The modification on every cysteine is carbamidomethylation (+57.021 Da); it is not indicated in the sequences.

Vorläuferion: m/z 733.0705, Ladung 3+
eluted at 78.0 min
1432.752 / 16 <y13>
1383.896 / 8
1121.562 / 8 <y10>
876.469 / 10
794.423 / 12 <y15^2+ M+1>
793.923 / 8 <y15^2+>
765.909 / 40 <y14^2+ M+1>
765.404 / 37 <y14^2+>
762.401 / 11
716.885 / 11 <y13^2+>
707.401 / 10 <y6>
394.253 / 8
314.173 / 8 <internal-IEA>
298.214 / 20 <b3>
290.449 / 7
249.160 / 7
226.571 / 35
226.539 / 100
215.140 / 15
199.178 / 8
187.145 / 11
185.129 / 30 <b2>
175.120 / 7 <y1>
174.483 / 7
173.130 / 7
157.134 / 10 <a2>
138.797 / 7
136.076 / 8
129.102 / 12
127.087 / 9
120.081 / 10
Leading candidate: IAIIEAGPPTLDDLAHVQPAR
Assignment confidence: 90%
PTMs: none
Formula: C98H161N27O30
Monoisotopic mass: 2196.1903 Da
Precursor mass error: -0.3 ppm
Backbone bonds with an ion: 8 of 20
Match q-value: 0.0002
Source protein: Glucose-methanol-choline oxidoreductase N-terminal domain-containing protein (FOMPIDRAFT_156775, S8E633)
Residues: 35-55
Residues whose order the peaks leave open: I1-A2, I4-A6, P9-L11, D12-A15, H16-A20

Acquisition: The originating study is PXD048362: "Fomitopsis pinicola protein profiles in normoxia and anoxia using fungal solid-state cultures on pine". The origin of the sample is Fomitopsis pinicola. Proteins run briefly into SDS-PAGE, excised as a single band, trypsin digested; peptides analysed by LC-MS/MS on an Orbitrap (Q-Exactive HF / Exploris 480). The peptides result from digestion with trypsin. The mass spectrometer used for acquisition was Orbitrap Exploris 480.